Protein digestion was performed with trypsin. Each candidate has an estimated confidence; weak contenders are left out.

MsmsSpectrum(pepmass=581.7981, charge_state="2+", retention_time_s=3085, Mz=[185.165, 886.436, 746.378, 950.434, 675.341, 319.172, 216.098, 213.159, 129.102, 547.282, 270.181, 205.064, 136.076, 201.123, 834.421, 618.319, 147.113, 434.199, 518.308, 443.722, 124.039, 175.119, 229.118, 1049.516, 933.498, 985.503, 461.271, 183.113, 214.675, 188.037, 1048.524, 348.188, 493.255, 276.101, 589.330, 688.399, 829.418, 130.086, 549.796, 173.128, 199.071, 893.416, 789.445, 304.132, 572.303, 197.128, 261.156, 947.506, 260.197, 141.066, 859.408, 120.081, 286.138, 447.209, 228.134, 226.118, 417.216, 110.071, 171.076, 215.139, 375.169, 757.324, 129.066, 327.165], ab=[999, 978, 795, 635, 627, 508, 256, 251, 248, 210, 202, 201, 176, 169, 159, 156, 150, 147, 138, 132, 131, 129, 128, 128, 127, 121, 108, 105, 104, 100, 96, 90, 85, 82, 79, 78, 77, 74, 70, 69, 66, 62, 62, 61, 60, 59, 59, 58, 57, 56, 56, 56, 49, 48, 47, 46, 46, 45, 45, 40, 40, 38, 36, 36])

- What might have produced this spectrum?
  IVGM[+15.9949]AGALDGSR
Match confidence: confident

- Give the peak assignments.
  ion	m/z
AG internal	129.066
y1	175.119
a2	185.165
LD-CO internal	201.123
GM[+15.9949] internal	205.064
b2	213.159
LD internal	229.118
b3	270.181
GM[+15.9949]A internal	276.101
LDG internal	286.138
VGM[+15.9949] internal	304.132
y3	319.172
VGM[+15.9949]A internal	375.169
b4	417.216
y4	434.199
y9^2+	447.209
y5	547.282
prec-CH4SO^2+	549.796
y6	618.319
y7	675.341
y8	746.378
y9-CH4SO	829.418
y10-CH4SO	886.436
y9	893.416
y10	950.434
y11-CH4SO	985.503